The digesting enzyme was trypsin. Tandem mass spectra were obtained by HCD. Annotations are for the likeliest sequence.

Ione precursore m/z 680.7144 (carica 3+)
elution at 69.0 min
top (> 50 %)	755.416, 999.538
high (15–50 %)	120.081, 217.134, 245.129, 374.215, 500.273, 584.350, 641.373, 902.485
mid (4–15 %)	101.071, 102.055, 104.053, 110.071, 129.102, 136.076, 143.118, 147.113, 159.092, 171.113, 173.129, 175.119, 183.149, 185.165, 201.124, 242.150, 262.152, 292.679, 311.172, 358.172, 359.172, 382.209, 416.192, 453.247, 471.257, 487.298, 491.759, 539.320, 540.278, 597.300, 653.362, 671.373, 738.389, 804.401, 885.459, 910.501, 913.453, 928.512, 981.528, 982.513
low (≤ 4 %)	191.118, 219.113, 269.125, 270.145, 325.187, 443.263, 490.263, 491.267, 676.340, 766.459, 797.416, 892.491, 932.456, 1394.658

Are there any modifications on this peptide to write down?
Negative.

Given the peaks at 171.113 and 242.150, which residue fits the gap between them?
A gap of 71.037 fits alanine (A), residue mass 71.037.

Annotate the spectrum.
175.119 is y1 +R, 374.215 is y4 +GAA, 487.298 is y5 +I, 292.679 is y6^2+ +P, 641.373 is y7 +G, 755.416 is y8 +N, 902.485 is y9 +F, 999.538 is y10 +P, 500.273 is y10^2+, 171.113 is b2 +IG, 242.150 is b3 +A, 471.257 is b6 +SAA, 671.373 is b8 +LS, 928.512 is b11 +LSG, 738.389 is y8-NH3, 885.459 is y9-NH3, 982.513 is y10-NH3, 491.759 is y10-NH3^2+, 311.172 is b4-H2O, 382.209 is b5-H2O, 453.247 is b6-H2O, 653.362 is b8-H2O, 910.501 is b11-H2O, 143.118 is a2, 443.263 is a6, 173.129 is LS-CO internal, 201.124 is LS internal, 217.134 is PF-CO internal, 245.129 is PF internal, 269.125 is NGP internal, 325.187 is GPIG internal, 359.172 is PFN internal, 416.192 is PFNG internal, 120.081 is imm(F)

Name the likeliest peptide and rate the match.
* IGASAALSLSGIPFNGPIGAAR	confident
Likely interfering peptide: MQEWFESGLQQWDISR (3+), giving 262.152 is y2, 490.263 is y4, 676.340 is y5, 804.401 is y6, 932.456 is y7